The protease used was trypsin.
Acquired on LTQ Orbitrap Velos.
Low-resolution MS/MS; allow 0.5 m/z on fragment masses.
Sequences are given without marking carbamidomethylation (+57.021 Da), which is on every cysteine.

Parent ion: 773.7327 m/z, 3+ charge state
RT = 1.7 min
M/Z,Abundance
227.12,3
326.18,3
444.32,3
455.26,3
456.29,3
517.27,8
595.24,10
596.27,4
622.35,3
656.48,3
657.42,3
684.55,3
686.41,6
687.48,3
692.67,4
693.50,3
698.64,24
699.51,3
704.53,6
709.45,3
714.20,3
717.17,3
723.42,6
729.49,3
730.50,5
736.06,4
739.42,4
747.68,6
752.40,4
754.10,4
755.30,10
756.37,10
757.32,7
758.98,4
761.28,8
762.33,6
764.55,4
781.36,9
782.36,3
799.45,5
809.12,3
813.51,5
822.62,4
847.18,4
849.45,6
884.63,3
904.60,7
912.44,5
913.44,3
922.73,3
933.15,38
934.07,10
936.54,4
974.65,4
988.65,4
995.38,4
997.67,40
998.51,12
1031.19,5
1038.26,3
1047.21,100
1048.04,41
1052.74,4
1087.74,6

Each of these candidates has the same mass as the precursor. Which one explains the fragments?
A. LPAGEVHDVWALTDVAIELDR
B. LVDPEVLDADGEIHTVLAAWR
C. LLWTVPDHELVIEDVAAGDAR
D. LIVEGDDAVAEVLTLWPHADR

Result: D, LIVEGDDAVAEVLTLWPHADR. b and y ions that find a matching peak: 3 for A, 2 for B, 3 for C and 15 for D.

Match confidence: 0.99
Identified fragments:
1047.21	y19(2+)
997.67	y18(2+)
933.15	y17(2+)
698.64	y19(3+)
595.24	y5
781.36	y6
904.60	y16(2+)
912.44	b9
813.51	b8
995.38	y8
596.27	y5+i
754.10	y13(2+)
782.36	y6+i
913.44	b9+i
326.18	b3
455.26	b4
227.12	b2